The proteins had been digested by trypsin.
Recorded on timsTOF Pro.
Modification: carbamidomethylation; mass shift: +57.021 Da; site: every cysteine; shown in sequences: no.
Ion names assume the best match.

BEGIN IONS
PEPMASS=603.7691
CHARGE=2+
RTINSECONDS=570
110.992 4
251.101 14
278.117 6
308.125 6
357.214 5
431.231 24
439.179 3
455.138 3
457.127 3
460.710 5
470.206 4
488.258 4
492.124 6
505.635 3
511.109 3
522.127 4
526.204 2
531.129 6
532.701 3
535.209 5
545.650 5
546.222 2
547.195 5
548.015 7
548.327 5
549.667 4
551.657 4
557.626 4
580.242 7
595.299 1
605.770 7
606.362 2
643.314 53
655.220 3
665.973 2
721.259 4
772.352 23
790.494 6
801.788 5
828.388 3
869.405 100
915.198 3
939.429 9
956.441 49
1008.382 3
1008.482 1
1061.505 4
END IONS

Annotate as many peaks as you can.
251.10: b2, 431.23: y3, 439.18: PEPD internal, 470.21: y8-17^2+, 546.22: b5-18, 643.31: y5, 772.35: y6, 869.41: y7, 956.44: y8

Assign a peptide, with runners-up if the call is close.
1. SYSPEPDQQR (0.99)

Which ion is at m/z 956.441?
The identity of the m/z 956.441 peak is y8: the last 8 residues (SPEPDQQR), charge 1+.

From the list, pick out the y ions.
y3, y5, y6, y7 and y8.

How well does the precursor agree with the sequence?
m/z calculated: 603.7729. Resulting error: -6.3 ppm.

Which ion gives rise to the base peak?
Identity of m/z 869.405: y7 - the last 7 residues (PEPDQQR), charge 1+.